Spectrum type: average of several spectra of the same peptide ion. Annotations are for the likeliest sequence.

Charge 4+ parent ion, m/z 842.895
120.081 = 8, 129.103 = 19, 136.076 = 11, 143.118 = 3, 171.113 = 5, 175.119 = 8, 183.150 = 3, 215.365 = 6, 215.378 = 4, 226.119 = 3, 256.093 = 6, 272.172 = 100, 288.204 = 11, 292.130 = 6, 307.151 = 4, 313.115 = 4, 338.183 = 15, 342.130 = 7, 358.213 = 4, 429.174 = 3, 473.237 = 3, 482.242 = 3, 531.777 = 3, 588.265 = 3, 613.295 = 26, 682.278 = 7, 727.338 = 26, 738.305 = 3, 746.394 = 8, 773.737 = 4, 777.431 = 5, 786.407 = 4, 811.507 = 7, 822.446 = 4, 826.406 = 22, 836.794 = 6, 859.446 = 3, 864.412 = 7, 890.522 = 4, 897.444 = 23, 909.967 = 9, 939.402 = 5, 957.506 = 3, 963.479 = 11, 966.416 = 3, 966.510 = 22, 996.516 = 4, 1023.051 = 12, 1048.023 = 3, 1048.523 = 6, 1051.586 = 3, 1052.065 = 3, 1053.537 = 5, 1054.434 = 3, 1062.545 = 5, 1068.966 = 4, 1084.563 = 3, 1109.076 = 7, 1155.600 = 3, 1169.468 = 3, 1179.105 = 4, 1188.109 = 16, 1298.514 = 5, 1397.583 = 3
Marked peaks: y1+ +R 175.119, y2+ +Y 338.183, y5+ +NDD 682.278, y9+ 1054.434, y10+ +D 1169.468, y11+ +E 1298.514, y12+ +V 1397.583, y17++ 966.416, b2+ +YQ 292.130, b6+ 777.431, b7+ +I 890.522, F immonium 120.081, Y immonium 136.076
Proposed sequence: YQKPLFIVEN(deam)GFGAYDKVEDDGSINDDYR
Match confidence: strong
Mods: deamidation on N10
Chemical formula: C151H218N36O52
Calculated monoisotopic mass: 3367.5521 Da
Residues whose order the peaks leave open: Y1-Q2, K3-F6, V8-F12, G13-K17, D21-I24, N25-D27

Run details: Taxonomy: Escherichia coli. Fragmented by HCD.